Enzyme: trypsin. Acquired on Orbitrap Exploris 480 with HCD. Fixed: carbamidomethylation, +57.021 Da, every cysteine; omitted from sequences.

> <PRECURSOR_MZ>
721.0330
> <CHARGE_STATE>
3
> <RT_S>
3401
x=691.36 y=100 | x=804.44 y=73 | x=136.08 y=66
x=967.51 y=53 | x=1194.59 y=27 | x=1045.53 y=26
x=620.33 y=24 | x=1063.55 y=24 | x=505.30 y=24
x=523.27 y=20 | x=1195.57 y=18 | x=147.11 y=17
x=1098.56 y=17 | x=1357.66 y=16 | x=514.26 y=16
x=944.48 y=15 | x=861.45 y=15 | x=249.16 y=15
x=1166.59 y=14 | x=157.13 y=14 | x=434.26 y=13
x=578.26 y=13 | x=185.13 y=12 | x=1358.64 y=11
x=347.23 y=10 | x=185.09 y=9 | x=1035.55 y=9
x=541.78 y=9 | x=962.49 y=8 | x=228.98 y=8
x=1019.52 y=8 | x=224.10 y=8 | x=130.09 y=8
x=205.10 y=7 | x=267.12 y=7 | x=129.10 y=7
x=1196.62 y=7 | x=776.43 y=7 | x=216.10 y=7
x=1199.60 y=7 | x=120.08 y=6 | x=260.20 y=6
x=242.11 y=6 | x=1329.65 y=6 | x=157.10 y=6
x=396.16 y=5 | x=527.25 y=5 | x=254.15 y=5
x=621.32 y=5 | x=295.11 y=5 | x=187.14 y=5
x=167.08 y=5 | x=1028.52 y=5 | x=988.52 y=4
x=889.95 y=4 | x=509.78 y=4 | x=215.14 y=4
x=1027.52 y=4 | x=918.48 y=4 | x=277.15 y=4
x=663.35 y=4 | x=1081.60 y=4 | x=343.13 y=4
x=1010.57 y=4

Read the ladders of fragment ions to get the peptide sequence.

A precursor at m/z 721.0330 with charge 3+ means a neutral mass of 2160.077 Da.

y fragments, read from the C-terminus, starting with one water and one proton (19.018):
y1 147.11: +128.09 = K
y2 260.20: +113.09 = L/I
y3 347.23: +87.03 = S
y4 434.26: +87.03 = S
y5 505.30: +71.04 = A
y6 620.33: +115.03 = D
y7 691.36: +71.03 = A
y9 967.51: +276.15 = maybe L/I + Y; order not shown
y10 1098.56: +131.05 = M
y11 1199.60: +101.04 = T
Last y ion to MH+: 961.48 = an unread stretch

We read the b series from the N-terminus, starting from a proton (1.007):
b ion 578.26: +577.25 = an unread stretch
b ion 804.44: +226.18 = tentatively L/I + L/I
b ion 861.45: +57.01 = G
b ion 962.49: +101.04 = T
b ion 1063.55: +101.06 = T
b ion 1194.59: +131.04 = M
b ion 1357.66: +163.07 = Y

Given the precursor mass, the b ion at 1357.66 and the y ion at 691.36 break bonds that are 113.07 apart: L/I

Sequence with mass gaps: (577.25 Da)(226.18 Da)GTTMYLADASSLK. Leu and Ile weigh the same, so both are written L.

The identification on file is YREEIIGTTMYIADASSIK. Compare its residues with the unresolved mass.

- YREE: calculated 577.250, observed 577.25
- II: calculated 226.168, observed 226.18
Peptide mass: 2160.077 Da (calculated).

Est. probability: 99%
Marked peaks: 129.10 [y1-H2O], 130.09 [y1-NH3], 136.08 [imm Y], 147.11 [y1], 157.13 [internal-IA-CO], 185.13 [internal-IA], 249.16 [internal-YI-CO], 260.20 [y2], 267.12 [internal-MY-CO], 277.15 [internal-YI], 295.11 [internal-MY], 347.23 [y3], 396.16 [internal-TMY], 434.26 [y4], 505.30 [y5], 523.27 [b9-H2O++], 578.26 [b4], 620.33 [y6], 691.36 [y7], 776.43 [a6], 804.44 [b6], 861.45 [b7], 944.48 [b8-H2O], 962.49 [b8], 967.51 [y9], 1035.55 [a9], 1045.53 [b9-H2O], 1063.55 [b9], 1098.56 [y10], 1166.59 [a10], 1194.59 [b10], 1199.60 [y11], 1329.65 [a11], 1357.66 [b11]